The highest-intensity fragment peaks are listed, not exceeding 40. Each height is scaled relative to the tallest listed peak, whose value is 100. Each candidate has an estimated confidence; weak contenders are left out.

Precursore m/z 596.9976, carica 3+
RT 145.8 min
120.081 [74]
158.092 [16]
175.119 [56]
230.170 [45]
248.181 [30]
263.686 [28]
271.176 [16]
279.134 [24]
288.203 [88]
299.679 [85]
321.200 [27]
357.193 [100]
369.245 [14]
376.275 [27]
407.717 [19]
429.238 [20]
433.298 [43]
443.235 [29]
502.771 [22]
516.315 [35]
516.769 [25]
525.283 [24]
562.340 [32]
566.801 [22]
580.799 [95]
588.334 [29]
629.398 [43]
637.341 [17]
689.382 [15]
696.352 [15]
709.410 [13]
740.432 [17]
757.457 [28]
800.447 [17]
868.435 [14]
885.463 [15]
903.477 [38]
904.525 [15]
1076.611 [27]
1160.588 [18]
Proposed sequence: [TMT6plex]-RPDDTAFQIVELR
Reliability: 99%
Elemental formula: C76[13C]4H130N21[15N]O24 | Theoretical neutral mass: 1787.9733 Da | Error: -1.3 ppm | Explained intensity: 68% | Bond coverage: 9 of 12 | Protein match: SUN domain-containing protein 1 (SUN1, O94901) | Observed mass: 1787.971 Da
Annotation:
120.081 immonium F
158.092 y1-NH3
175.119 y1
230.170 intact tag
271.176 y2-NH3
288.203 y2
299.679 b3++
357.193 b4++
407.717 b5++
443.235 b6++
516.315 y4
516.769 b7++
580.799 b8++
629.398 y5
637.341 b9++
696.352 b4-NH3
740.432 y6-NH3
757.457 y6
868.435 b6-NH3
885.463 b6
904.525 y7
1076.611 y9
1160.588 b8

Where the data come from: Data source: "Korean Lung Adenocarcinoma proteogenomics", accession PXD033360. Sample species: Homo sapiens. The sample: material: lung tissue; clinical group: never-smoker lung adenocarcinoma without EGFR or ALK alteration; extract: tryptic peptides, high-pH reversed-phase fraction, global proteome; fraction: 10. Cleavage enzyme: trypsin. Mass spectrometer: Q Exactive. Fragmentation method: HCD.